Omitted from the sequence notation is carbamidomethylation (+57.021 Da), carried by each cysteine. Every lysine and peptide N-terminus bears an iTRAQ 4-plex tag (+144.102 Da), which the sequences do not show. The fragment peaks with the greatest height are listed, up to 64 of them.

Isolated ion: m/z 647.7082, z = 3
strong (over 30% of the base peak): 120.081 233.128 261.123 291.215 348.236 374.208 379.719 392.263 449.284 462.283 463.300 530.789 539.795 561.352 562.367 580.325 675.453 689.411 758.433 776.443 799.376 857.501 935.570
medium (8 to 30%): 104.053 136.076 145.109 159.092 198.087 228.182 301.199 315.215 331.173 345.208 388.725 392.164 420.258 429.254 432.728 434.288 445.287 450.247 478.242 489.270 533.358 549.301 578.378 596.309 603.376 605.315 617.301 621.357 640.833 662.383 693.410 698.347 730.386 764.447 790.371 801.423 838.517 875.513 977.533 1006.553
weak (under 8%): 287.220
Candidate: GIFVQSVMPYLVATK (99%)
Molecular formula: C86[13C]6H149N19[15N]2O22S | Error: -1.1 ppm | Bond coverage: 13 of 14 | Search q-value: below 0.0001
Assigned peaks: y1 at 291.22, y2 at 392.26, y3 at 463.30, y4 at 562.37, y5 at 675.45, y6 at 838.52, y7 at 935.57, b2 at 315.22, b3 at 462.28, b4 at 561.35, b5 at 689.41, b6 at 776.44, b7 at 875.51, b8 at 1006.55, y3-H2O at 445.29, b6-H2O at 758.43, b7-H2O at 857.50, a2 at 287.22, a3 at 434.29, a4 at 533.36, int(PY-CO) at 233.13, int(PY) at 261.12, int(PYL) at 374.21, int(MPY) at 392.16, immonium M at 104.05, immonium F at 120.08, immonium Y at 136.08, whole tag at 145.11

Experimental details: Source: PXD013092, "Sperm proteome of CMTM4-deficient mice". Species of origin: Mus musculus. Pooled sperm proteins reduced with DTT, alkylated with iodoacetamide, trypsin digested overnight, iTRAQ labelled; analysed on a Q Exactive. The sample: material: sperm; itraq mix: Cmtm4 knockout and wild type. Digestion protease: trypsin. Instrument: Q Exactive.